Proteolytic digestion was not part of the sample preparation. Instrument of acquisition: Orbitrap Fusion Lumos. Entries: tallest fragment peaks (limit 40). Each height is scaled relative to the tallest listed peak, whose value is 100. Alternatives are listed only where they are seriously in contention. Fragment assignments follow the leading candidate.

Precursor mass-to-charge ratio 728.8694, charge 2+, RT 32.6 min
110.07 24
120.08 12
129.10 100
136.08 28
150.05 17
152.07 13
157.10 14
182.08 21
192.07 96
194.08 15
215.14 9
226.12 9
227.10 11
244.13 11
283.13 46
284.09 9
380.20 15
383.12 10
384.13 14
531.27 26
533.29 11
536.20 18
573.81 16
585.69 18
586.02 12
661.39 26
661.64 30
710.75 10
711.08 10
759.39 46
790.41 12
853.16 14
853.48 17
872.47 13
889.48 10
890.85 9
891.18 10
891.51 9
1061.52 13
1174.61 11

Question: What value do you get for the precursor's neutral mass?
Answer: The expression (m/z − 1.00728) × 2 evaluates to 1455.724 Da.

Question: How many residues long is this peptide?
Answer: Peptide length = 13 residues.

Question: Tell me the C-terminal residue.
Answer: It is tyrosine (Y).

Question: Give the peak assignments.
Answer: 120.08 is imm F; 129.10 is a2+; 136.08 is imm Y; 157.10 is b2+; 182.08 is y1+; 244.13 is a3+; 283.13 is y2+; 531.27 is b10++; 790.41 is b7+; 889.48 is b8+; 1061.52 is b10+; 1174.61 is b11+

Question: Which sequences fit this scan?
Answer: {"GVDKDKFVGDITY": "99%"}

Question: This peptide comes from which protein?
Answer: Lysosomal aspartic protease-like (LOC103508123, A0A3Q0IQP8), residues 31 to 43.

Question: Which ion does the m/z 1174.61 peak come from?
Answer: The peak at m/z 1174.61 is the ion b11+, which here means the first 11 residues (GVDKDKFVGDI), charge 1+.